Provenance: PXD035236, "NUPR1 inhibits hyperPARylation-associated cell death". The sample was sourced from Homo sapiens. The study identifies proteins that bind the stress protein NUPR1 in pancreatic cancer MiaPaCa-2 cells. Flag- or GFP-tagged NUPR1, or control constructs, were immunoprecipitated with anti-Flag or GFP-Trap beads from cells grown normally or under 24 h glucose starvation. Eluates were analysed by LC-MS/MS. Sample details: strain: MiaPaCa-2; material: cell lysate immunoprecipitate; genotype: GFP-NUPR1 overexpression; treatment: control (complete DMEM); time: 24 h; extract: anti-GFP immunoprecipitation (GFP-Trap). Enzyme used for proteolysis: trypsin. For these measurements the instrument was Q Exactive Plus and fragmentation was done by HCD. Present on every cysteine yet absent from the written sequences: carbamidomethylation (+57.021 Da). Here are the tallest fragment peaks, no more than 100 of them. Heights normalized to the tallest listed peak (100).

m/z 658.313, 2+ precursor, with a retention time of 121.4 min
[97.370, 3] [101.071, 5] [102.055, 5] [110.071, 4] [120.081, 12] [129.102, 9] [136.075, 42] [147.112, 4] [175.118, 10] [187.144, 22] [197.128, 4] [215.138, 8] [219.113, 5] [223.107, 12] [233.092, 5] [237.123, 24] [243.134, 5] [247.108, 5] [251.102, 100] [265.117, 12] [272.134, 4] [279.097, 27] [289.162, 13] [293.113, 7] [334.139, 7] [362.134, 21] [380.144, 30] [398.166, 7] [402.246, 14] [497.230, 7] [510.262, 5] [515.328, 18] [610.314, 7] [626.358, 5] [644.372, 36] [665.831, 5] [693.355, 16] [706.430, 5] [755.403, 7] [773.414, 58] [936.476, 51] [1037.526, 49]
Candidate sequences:
  DYTYEELLNR, 99%
Mods: none | Calculated monoisotopic mass: 1314.6092 Da | Intensity explained: 80% | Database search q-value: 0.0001 | Precursor neutral mass: 1314.611 Da
Marked peaks:
175.12 y1 +R
289.16 y2 +N
402.25 y3 +L
515.33 y4 +L
644.37 y5 +E
773.41 y6 +E
936.48 y7 +Y
1037.53 y8 +T
279.10 b2 +DY
380.14 b3 +T
272.13 y2-NH3
626.36 y5-H2O
755.40 y6-H2O
510.26 y8-H2O^2
362.13 b3-H2O
251.10 a2
215.14 internal EL-CO
237.12 internal YT-CO
243.13 internal EL
247.11 internal YT-H2O
265.12 internal YT
293.11 internal YE
102.06 imm. E
136.08 imm. Y